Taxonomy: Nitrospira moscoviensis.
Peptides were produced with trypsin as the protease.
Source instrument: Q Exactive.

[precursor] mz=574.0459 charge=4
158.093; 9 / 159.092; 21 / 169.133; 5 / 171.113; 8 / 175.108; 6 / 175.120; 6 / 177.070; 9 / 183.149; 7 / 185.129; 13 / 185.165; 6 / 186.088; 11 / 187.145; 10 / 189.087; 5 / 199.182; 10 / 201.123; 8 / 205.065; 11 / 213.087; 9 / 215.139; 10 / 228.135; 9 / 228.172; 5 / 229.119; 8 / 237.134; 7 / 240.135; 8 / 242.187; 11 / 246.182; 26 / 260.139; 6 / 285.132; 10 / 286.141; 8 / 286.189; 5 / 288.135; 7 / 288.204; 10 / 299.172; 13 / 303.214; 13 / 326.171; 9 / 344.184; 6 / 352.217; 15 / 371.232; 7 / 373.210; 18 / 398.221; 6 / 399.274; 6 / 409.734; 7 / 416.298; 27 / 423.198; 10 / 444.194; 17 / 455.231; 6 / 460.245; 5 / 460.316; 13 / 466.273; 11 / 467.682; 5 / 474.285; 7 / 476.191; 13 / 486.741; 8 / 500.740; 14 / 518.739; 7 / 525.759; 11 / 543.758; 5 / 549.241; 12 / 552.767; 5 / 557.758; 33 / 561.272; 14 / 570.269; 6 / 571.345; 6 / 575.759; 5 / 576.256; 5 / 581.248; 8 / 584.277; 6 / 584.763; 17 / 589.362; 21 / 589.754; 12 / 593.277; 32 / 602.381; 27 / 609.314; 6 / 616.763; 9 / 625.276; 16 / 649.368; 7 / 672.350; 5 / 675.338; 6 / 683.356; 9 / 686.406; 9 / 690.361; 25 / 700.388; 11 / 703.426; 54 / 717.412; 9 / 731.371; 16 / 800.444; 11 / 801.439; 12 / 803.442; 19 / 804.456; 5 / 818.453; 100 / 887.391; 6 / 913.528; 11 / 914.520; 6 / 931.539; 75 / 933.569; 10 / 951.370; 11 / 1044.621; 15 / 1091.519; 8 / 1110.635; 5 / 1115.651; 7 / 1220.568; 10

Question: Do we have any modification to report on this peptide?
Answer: Yes, the peptide bears oxidation on M1 and oxidation on M6.

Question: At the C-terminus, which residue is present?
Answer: Lysine, written K.

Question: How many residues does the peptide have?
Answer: Residues: 20.

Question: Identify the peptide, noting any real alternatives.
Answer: M(ox)GNTRM(ox)NGGINALLDTWIRK
Chance of being right: 99%

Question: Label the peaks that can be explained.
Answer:
158.093,internal NA-CO
159.092,W immonium
171.113,internal GI
177.070,a2
185.129,internal AL
186.088,internal NA
201.123,internal LD-CO
205.065,b2
228.135,internal IN
229.119,internal LD
260.139,internal TW-CO
286.189,y2-NH3
288.135,internal TW
299.172,internal INA
303.214,y2
352.217,y5^2
399.274,y3-NH3
409.734,y6^2
416.298,y3
466.273,y7^2
467.682,b9-NH3^2
476.191,b9^2
576.256,b5
581.248,b11-NH3^2
589.754,b11^2
602.381,y4
616.763,b12-NH3^2
625.276,b12^2
686.406,y5-NH3
703.426,y5
800.444,y6-H2O
818.453,y6
913.528,y7-H2O
914.520,y7-NH3
931.539,y7
951.370,b9
1044.621,y8
1115.651,y9

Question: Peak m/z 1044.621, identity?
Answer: The ion y8 accounts for m/z 1044.621: the last 8 residues (LLDTWIRK), charge 1+.